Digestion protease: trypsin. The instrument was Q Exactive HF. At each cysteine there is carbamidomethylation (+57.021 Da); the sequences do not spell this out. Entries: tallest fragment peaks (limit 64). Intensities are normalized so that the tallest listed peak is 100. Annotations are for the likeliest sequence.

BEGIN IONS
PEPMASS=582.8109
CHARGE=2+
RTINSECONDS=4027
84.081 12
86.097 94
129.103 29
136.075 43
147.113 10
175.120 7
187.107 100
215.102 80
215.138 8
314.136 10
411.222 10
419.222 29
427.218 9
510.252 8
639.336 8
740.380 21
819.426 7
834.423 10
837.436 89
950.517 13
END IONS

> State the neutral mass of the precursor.
1163.607 Da, where the mass equals 2 times (m/z − 1.00728).

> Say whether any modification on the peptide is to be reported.
No, there is none to report.

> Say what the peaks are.
187.107 -> a2; 86.097 -> immonium L/I; 837.436 -> y7; 215.102 -> b2; 136.075 -> immonium Y; 129.103 -> y1-H2O; 419.222 -> y7++; 740.380 -> y6; 950.517 -> y8; 84.081 -> immonium K-NH3; 314.136 -> int PTD; 147.113 -> y1; 411.222 -> y3; 427.218 -> int LPTD; 215.138 -> int LT; 639.336 -> y5; 819.426 -> y7-H2O

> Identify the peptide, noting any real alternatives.
DVLPTDLTYK
Conf.: firm, 99%

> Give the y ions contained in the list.
y1, y3, y5, y6, y7 and y8.

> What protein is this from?
Homoserine kinase (thrB, Q8DUG4), residues 170 to 179.